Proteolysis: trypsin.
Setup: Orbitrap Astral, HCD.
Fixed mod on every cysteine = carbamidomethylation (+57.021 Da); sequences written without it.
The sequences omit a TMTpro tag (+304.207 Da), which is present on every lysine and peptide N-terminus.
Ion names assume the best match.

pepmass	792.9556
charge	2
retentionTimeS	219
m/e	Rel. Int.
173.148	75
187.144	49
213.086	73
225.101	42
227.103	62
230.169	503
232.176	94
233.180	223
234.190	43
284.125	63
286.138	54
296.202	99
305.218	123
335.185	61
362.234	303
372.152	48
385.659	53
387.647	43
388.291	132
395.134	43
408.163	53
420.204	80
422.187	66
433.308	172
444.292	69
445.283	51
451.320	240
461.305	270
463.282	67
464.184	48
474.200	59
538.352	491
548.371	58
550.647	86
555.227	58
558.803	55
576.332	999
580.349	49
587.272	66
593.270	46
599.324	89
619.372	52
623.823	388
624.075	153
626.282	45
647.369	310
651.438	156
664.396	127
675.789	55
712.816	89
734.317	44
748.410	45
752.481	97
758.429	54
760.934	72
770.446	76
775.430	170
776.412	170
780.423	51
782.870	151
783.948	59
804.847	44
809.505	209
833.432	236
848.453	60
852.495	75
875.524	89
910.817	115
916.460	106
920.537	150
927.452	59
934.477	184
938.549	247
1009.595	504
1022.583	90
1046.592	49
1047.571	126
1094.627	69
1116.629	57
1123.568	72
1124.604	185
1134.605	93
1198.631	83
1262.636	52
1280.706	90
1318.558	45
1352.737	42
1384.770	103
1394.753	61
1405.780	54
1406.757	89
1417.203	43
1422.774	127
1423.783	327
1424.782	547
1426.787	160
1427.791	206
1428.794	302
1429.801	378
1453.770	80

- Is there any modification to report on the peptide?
  Yes. What should be reported: deamidation on Q5.

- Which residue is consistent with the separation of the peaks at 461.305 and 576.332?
  A difference of 115.027 is observed; it matches aspartate (D), residue mass 115.027.

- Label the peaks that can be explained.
  internal VDA = 286.138; b1+ = 362.234; a2+ = 433.308; y1+ = 451.320; b2+ = 461.305; y2+ = 538.352; b3+ = 576.332; a4+ = 619.372; b4+ = 647.369; y3+ = 651.438; y4+ = 752.481; b5+ = 776.412; precursor-H2O++ = 783.948; y5+ = 809.505; b6+ = 833.432; y6-H2O+ = 920.537; b7+ = 934.477; y6+ = 938.549; y7+ = 1009.595; b8+ = 1047.571; y8+ = 1124.604; b9+ = 1134.605

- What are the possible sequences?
  GVDAQ(deam)GTLSK
Est. probability: 0.99
Could also be: none in contention

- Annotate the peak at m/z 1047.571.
  Peak at m/z 1047.571, assigned b8+: the first 8 residues (GVDAQGTL), charge 1+.

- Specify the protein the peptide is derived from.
  Myelin basic protein (MBP, P02686), residues 277 to 286.